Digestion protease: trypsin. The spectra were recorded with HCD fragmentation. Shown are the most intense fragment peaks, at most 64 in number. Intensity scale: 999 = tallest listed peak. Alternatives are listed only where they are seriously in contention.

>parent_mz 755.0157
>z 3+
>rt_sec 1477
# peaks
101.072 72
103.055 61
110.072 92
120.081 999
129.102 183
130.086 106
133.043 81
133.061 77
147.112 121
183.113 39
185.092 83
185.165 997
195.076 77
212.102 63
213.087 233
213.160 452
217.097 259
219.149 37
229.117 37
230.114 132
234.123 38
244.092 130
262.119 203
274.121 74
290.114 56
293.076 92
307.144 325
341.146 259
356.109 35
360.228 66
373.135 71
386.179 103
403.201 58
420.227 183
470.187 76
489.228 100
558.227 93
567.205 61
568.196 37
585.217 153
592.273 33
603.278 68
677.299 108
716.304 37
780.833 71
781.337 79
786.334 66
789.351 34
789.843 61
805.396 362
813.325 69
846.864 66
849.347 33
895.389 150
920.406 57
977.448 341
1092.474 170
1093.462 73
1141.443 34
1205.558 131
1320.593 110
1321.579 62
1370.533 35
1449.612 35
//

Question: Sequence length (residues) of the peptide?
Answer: Residues: 20.

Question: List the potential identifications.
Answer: LVFNPDQEDLDGDGRGDIC[+57.0215]K
Confidence in the match: secure

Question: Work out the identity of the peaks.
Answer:
imm Q: 101.072
imm F: 120.081
y1-H2O: 129.102
y1-NH3: 130.086
imm C(cam): 133.043
y1: 147.112
internal-PD-CO: 185.092
a2: 185.165
internal-NP: 212.102
internal-PD: 213.087
b2: 213.160
internal-DL: 229.117
internal-FN-CO: 234.123
internal-DQ: 244.092
internal-FN: 262.119
internal-IC[+57.0215]: 274.121
y2-NH3: 290.114
y2: 307.144
internal-PDQ: 341.146
b3: 360.228
internal-DQE: 373.135
internal-GDGR: 386.179
y7 2+: 403.201
y3: 420.227
internal-PDQE: 470.187
y9 2+: 489.228
internal-PDQED: 585.217
y5: 592.273
y11 2+: 603.278
y13-H2O 2+: 716.304
y14-NH3 2+: 780.833
y14-NH3 2+ 13C: 781.337
y14 2+: 789.351
y7: 805.396
y15 2+: 846.864
y16 2+: 895.389
y9: 977.448
y10: 1092.474
y11: 1205.558
y12: 1320.593
y13: 1449.612